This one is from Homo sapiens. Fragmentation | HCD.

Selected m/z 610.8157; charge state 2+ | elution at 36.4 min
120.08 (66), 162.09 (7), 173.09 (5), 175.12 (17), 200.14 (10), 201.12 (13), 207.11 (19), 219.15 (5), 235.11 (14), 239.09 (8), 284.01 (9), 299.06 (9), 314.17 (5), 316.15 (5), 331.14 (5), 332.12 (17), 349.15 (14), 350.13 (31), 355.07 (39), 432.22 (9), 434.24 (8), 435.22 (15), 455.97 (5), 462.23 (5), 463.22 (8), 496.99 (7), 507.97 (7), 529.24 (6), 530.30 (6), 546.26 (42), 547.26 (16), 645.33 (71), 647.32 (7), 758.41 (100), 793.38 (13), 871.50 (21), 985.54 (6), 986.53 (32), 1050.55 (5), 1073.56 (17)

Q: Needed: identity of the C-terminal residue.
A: That is arginine (R).

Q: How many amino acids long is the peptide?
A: Length: 10 residues.

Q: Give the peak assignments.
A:
175.12 y1 +R
432.22 y3 +QE
546.26 y4 +N
645.33 y5 +V
758.41 y6 +L
871.50 y7 +I
986.53 y8 +N(+0.98)
1073.56 y9 +S
235.11 b2 +FS
350.13 b3 +N(+0.98)
463.22 b4 +I
529.24 y4-17
332.12 b3-18
207.11 a2
435.22 a4
316.15 internal-SN(+0.98)I
120.08 imm. F

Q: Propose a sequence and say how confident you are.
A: FSN(+0.98)ILVNQER (secure)

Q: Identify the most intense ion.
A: Peak at m/z 758.41, assigned y6: the last 6 residues (LVNQER), charge 1+.

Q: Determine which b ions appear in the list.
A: b2, b3 and b4.